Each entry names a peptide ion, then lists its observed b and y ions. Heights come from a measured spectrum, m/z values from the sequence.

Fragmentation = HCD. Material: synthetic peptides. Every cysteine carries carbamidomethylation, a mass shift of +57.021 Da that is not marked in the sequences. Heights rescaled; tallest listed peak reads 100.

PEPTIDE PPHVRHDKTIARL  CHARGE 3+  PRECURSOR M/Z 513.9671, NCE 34
    132.102;2% y1
    195.113;7% b2
    408.751;2% y7++
    420.217;13% b7++
    472.324;6% y4
    477.280;6% y8++
    555.331;7% y9++
    573.372;14% y5
    587.341;3% b5
    604.865;22% y10++
    673.394;54% y11++
    701.467;18% y6
    721.921;100% y12++
    816.494;3% y7
    953.553;5% y8

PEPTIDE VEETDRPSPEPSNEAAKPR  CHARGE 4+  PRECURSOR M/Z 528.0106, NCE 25
    175.119;1% y1
    229.118;23% b2
    271.674;1% y5++
    272.172;1% y2
    323.842;1% y9+++
    358.161;2% b3
    399.207;2% y11+++
    457.714;1% b8++
    460.569;1% y13+++
    471.304;2% y4
    485.259;11% y9++
    506.241;1% b9++
    512.602;1% y14+++
    542.341;2% y5
    550.945;3% y15+++
    570.762;1% b10++
    584.627;17% y16+++
    598.307;3% y11++
    613.290;1% b17+++
    627.641;100% y17+++
    641.823;1% y12++
    670.656;42% y18+++
    690.349;2% y13++
    719.826;1% b13++
    914.421;1% b8
    969.511;1% y9

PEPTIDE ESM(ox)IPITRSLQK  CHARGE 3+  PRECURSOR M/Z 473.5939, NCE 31
    147.113;11% y1
    217.082;1% b2
    275.171;1% y2
    364.117;2% b3
    366.722;2% y6++
    423.264;3% y7++
    471.790;100% y8++
    516.263;1% b9++
    528.332;11% y9++
    601.850;2% y10++
    631.389;1% y5
    645.366;1% y11++
    732.436;9% y6
    845.520;4% y7
    942.573;8% y8

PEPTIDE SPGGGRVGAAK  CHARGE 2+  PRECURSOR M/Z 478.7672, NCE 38
    147.113;63% y1
    185.092;16% b2
    218.150;4% y2
    242.114;2% b3
    346.208;4% y4
    386.725;5% y9++
    435.251;65% y10++
    658.399;3% y7
    715.421;17% y8
    739.385;4% b9
    772.442;100% y9
    810.422;8% b10

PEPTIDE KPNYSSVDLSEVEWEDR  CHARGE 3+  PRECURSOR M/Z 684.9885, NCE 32
    175.119;100% y1
    226.155;6% b2
    252.134;6% b4++
    290.146;35% y2
    419.188;34% y3
    503.261;10% b4
    546.272;5% b10++
    605.268;83% y4
    660.328;6% b12++
    677.325;23% b6
    734.310;93% y5
    776.394;17% b7
    833.379;70% y6
    891.421;88% b8
    962.421;28% y7
    1004.505;14% b9
    1049.453;48% y8
    1162.537;8% y9
    1220.579;24% b11

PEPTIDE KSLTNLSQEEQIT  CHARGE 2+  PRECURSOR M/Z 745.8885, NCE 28
    120.066;17% y1
    216.134;5% b2
    233.150;69% y2
    329.218;13% b3
    361.208;12% y3
    372.716;3% b7++
    430.266;19% b4
    436.745;5% b8++
    490.251;3% y4
    501.267;46% b9++
    544.309;14% b5
    565.788;64% b10++
    619.293;2% y5
    629.817;63% b11++
    657.393;72% b6
    686.359;29% b12++
    744.425;29% b7
    747.352;2% y6
    834.384;2% y7
    872.484;51% b8
    1001.526;57% b9
    1130.569;59% b10
    1258.627;100% b11

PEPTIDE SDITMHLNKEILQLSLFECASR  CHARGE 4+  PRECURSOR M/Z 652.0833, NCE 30
    175.119;11% y1
    203.066;22% b2
    247.113;9% y4++
    262.151;22% y2
    311.634;4% y5++
    316.150;8% b3
    333.188;33% y3
    343.152;3% b6++
    385.169;22% y6++
    417.198;5% b4
    441.711;4% y7++
    493.219;97% y4
    508.601;6% b13+++
    575.306;4% b15+++
    585.285;8% b10++
    622.261;100% y5
    641.827;10% b11++
    662.340;4% y11++
    698.369;9% b12++
    718.882;4% y12++
    758.382;4% b19+++
    762.398;24% b13++
    769.330;100% y6
    818.940;11% b14++
    862.456;22% b15++
    882.414;30% y7
    912.424;9% b8
    918.998;4% b16++
    969.446;22% y8
    1082.530;5% y9
    1282.646;4% b11
    1395.730;4% b12

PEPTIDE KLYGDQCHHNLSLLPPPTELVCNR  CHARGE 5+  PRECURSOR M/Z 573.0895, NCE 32
    175.119;13% y1
    225.100;9% y3++
    274.634;8% y4++
    289.162;8% y2
    418.521;10% b10+++
    449.193;78% y3
    456.216;6% b11+++
    485.226;16% b12+++
    494.748;6% y8++
    522.921;10% b13+++
    543.274;24% y9++
    548.261;71% y4
    560.616;11% b14+++
    570.256;11% b9++
    591.800;14% y10++
    592.966;8% b15+++
    627.278;29% b10++
    661.345;43% y5
    666.351;5% y17+++
    683.820;19% b11++
    727.336;47% b12++
    783.878;100% b13++
    790.388;28% y6
    840.420;61% b14++
    888.946;10% b15++
    891.435;16% y7
    988.488;15% y8

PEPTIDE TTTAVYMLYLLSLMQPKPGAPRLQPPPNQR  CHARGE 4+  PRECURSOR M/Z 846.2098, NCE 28
    175.119;6% y1
    203.103;19% b2
    304.150;6% b3
    375.187;31% b4
    425.242;6% y11+++
    474.256;15% b5
    638.016;6% y17+++
    704.721;19% y19+++
    714.397;50% y13++
    742.416;26% y20+++
    780.111;26% y21+++
    826.971;100% y15++
    834.465;47% y22+++
    872.160;33% y23+++
    881.444;7% b8
    891.000;40% y16++
    915.840;33% y24+++
    949.521;5% y8
    956.520;42% y17++
    970.194;58% y25+++
    978.023;5% b17++
    1003.217;22% y26+++
    1013.062;21% y18++
    1026.896;9% y27+++
    1027.221;17% b28+++
    1055.060;8% b19++
    1056.578;57% y19++
    1090.578;13% b20++
    1113.120;35% y20++
    1157.591;9% b10
    1169.662;27% y21++
    1251.194;12% y22++
    1307.736;7% y23++

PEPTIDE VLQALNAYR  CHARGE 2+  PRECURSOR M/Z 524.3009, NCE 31
    175.119;7% y1
    213.160;21% b2
    318.677;2% y5++
    338.182;7% y2
    341.218;12% b3
    409.219;57% y3
    412.255;6% b4
    418.225;7% y7++
    474.767;4% y8++
    523.262;28% y4
    525.340;1% b5
    636.346;34% y5
    707.383;79% y6
    835.442;100% y7
    948.526;8% y8